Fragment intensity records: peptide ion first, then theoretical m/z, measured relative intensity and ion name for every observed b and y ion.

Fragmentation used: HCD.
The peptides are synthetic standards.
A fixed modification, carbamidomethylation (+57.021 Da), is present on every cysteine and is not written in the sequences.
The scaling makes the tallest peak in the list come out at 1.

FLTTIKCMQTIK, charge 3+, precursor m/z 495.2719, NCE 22
147.113: 0.023 <y1>
261.160: 0.138 <b2>
454.738: 0.011 <y7++>
511.280: 0.034 <y8++>
561.804: 0.069 <y9++>
612.328: 1.000 <y10++>
668.870: 0.138 <y11++>
780.374: 0.011 <y6>

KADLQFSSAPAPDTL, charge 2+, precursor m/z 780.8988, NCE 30
132.102: 0.030 <y1>
233.150: 0.240 <y2>
315.166: 0.020 <b3>
348.177: 0.030 <y3>
445.229: 1.000 <y4>
516.266: 0.060 <y5>
556.309: 0.050 <b5>
613.319: 0.380 <y6>
684.356: 0.070 <y7>
703.377: 0.070 <b6>
715.352: 0.020 <b14++>
771.388: 0.040 <y8>
790.409: 0.040 <b7>
877.441: 0.070 <b8>
948.479: 0.480 <b9>
1045.531: 0.050 <b10>
1116.568: 0.710 <b11>
1328.648: 0.030 <b13>

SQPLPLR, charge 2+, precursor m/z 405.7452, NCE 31
175.119: 0.100 <y1>
216.098: 0.190 <b2>
298.200: 0.050 <y5++>
385.256: 0.290 <y3>
498.340: 0.050 <y4>
595.393: 1.000 <y5>

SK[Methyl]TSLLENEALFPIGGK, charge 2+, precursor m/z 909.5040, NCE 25
147.113: 0.030 <y1>
204.134: 0.040 <y2>
230.150: 0.040 <b2>
261.156: 0.270 <y3>
331.198: 0.040 <b3>
374.240: 0.040 <y4>
418.230: 0.040 <b4>
471.293: 1.000 <y5>
531.314: 0.100 <b5>
618.361: 0.290 <y6>
644.398: 0.180 <b6>
731.445: 0.040 <y7>
773.440: 0.140 <b7>
802.482: 0.110 <y8>
887.483: 0.110 <b8>
1016.526: 0.110 <b9>
1045.568: 0.150 <y10>
1087.563: 0.040 <b10>
1174.610: 0.160 <y11>
1200.647: 0.320 <b11>
1287.694: 0.160 <y12>
1347.715: 0.790 <b12>
1487.810: 0.040 <y14>
1557.852: 0.130 <b14>
1588.858: 0.100 <y15>

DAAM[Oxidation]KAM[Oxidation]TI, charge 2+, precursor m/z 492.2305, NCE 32
132.102: 0.270 <y1>
187.071: 1.000 <b2>
233.150: 0.500 <y2>
258.108: 0.260 <b3>
376.159: 0.050 <b7++>
380.185: 0.050 <y3>
399.198: 0.110 <y7++>
405.144: 0.130 <b4>
451.222: 0.120 <y4>
533.239: 0.050 <b5>
579.317: 0.330 <y5>
604.276: 0.150 <b6>
726.352: 0.330 <y6>
751.311: 0.190 <b7>
797.390: 0.330 <y7>
852.359: 0.090 <b8>

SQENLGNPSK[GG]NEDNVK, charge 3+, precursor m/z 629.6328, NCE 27
147.113: 0.080 <y1>
216.098: 0.560 <b2>
246.181: 0.030 <y2>
345.140: 0.110 <b3>
360.224: 0.060 <y3>
459.183: 0.070 <b4>
475.251: 0.070 <y4>
480.741: 0.050 <y7++>
524.257: 0.040 <y8++>
572.267: 0.100 <b5>
572.783: 1.000 <y9++>
604.294: 0.080 <y5>
629.805: 0.160 <y10++>
658.315: 0.330 <y11++>
714.857: 0.230 <y12++>
718.337: 0.320 <y6>
743.332: 0.060 <b7>
764.337: 0.020 <b13++>
771.879: 0.270 <y13++>
836.400: 0.650 <y14++>
900.430: 0.010 <y15++>
960.474: 0.100 <y7>
1047.506: 0.060 <y8>
1144.559: 0.300 <y9>
1258.602: 0.030 <y10>
1315.624: 0.060 <y11>

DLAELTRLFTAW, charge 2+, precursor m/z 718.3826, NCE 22
205.097: 1.000 <y1>
229.118: 0.250 <b2>
276.134: 0.570 <y2>
300.155: 0.180 <b3>
377.182: 0.280 <y3>
400.219: 0.020 <b7++>
429.198: 0.140 <b4>
456.761: 0.020 <b8++>
524.250: 0.090 <y4>
530.295: 0.030 <b9++>
542.282: 0.060 <b5>
580.819: 0.100 <b10++>
604.327: 0.040 <y10++>
616.338: 0.040 <b11++>
637.334: 0.030 <y5>
643.330: 0.020 <b6>
793.436: 0.040 <y6>
799.431: 0.050 <b7>
894.483: 0.090 <y7>
912.515: 0.100 <b8>
1007.567: 0.070 <y8>
1059.583: 0.210 <b9>
1136.610: 0.060 <y9>
1160.631: 0.150 <b10>
1207.647: 0.050 <y10>
1231.668: 0.250 <b11>

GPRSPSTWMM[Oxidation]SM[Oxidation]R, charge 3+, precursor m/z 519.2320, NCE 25
175.119: 0.070 <y1>
248.137: 0.080 <b5++>
278.615: 0.100 <y4++>
291.653: 0.020 <b6++>
322.154: 0.030 <y2>
342.177: 0.050 <b7++>
344.135: 0.310 <y5++>
398.215: 0.030 <b4>
409.186: 0.330 <y3>
435.217: 0.400 <b8++>
437.174: 0.290 <y6++>
487.698: 0.080 <y7++>
495.267: 0.010 <b5>
500.737: 0.150 <b9++>
556.222: 0.880 <y4>
574.255: 0.050 <b10++>
582.299: 0.180 <b6>
623.257: 0.320 <y10++>
683.347: 0.690 <b7>
687.262: 1.000 <y5>
869.426: 0.370 <b8>
873.342: 0.190 <y6>
974.389: 0.030 <y7>
1000.467: 0.050 <b9>

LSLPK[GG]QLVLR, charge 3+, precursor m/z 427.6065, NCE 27
175.119: 0.050 <y1>
201.123: 0.130 <b2>
288.203: 0.100 <y2>
327.203: 0.010 <b5++>
387.271: 0.200 <y3>
435.780: 0.030 <y6++>
447.774: 0.010 <b7++>
484.306: 1.000 <y7++>
500.355: 0.220 <y4>
540.848: 0.140 <y8++>
584.364: 0.020 <y9++>
628.414: 0.100 <y5>
781.457: 0.020 <b6>
870.552: 0.020 <y6>
967.605: 0.050 <y7>

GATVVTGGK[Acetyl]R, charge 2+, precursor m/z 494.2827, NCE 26
129.066: 0.010 <b2>
175.119: 0.020 <y1>
230.114: 0.190 <b3>
329.182: 0.210 <b4>
330.195: 0.040 <y6++>
402.246: 0.070 <y3>
428.250: 0.090 <b5>
430.253: 0.030 <y8++>
459.267: 0.390 <y4>
529.298: 0.050 <b6>
560.315: 0.950 <y5>
659.383: 1.000 <y6>
758.452: 0.160 <y7>
859.500: 0.030 <y8>

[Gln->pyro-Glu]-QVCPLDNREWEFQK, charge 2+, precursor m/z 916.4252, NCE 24
147.113: 0.410 <y1>
275.171: 0.400 <y2>
371.138: 0.430 <b3>
422.240: 0.750 <y3>
468.191: 0.140 <b4>
551.282: 0.370 <y4>
568.778: 1.000 <y8++>
581.275: 0.130 <b5>
705.809: 0.150 <b11++>
731.360: 0.710 <y11++>
737.362: 0.190 <y5>
811.375: 0.270 <y12++>
866.404: 0.130 <y6>
1095.489: 0.330 <b9>
1136.548: 0.510 <y8>
1251.575: 0.250 <y9>
1281.568: 0.380 <b10>
1410.611: 0.720 <b11>
1461.712: 0.160 <y11>
1557.679: 0.540 <b12>
1685.738: 0.330 <b13>